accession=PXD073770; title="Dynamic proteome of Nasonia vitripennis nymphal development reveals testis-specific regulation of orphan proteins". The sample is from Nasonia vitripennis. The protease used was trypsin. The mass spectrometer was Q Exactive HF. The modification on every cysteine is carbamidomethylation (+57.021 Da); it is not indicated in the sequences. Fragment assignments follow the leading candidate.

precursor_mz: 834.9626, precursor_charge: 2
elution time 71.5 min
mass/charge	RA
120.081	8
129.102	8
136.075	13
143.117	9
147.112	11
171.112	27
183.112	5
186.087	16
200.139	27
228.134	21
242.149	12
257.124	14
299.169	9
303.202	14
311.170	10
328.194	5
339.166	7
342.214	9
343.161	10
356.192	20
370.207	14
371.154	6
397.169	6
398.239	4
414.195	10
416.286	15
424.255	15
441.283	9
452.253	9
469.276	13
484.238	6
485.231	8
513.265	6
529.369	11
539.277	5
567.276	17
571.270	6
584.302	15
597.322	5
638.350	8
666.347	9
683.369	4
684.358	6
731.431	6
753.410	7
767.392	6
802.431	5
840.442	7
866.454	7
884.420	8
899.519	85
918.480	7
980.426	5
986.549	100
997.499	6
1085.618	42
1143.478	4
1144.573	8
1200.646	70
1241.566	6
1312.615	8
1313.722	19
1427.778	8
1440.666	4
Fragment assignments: 129.102 y1-H2O, 143.117 a2, 147.112 y1, 171.112 b2, 186.087 internal-AN, 200.139 internal-NL-CO, 228.134 internal-NL, 242.149 b3, 257.124 internal-AAN, 299.169 internal-ANL, 303.202 y3, 339.166 b4-NH3, 343.161 internal-NLD, 356.192 b4, 370.207 internal-AANL, 371.154 internal-PASD, 414.195 internal-ANLD, 416.286 y4, 441.283 a5, 452.253 b5-NH3, 469.276 b5, 484.238 internal-PASDI, 529.369 y5, 567.276 b6-NH3, 584.302 b6, 597.322 internal-PASDII, 666.347 b7-NH3, 683.369 b7, 731.431 y7, 899.519 y9, 986.549 y10, 1085.618 y11, 1200.646 y12, 1313.722 y13, 1427.778 y14
Candidate: VAANLDVSPASDIIGVK
Confidence: firm
Mods: none
Elemental formula: C73H125N19O25
Theoretical neutral mass: 1667.9094 Da
Intensity explained: 77%
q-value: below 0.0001
Protein: Electron transfer flavoprotein subunit alpha (A0A7M7ISG8)
Taxon: Nasonia vitripennis
Precursor neutral mass: 1667.911 Da
Stretches of unproven order: V1-A2, P9-A10, S11-D12, G15-V16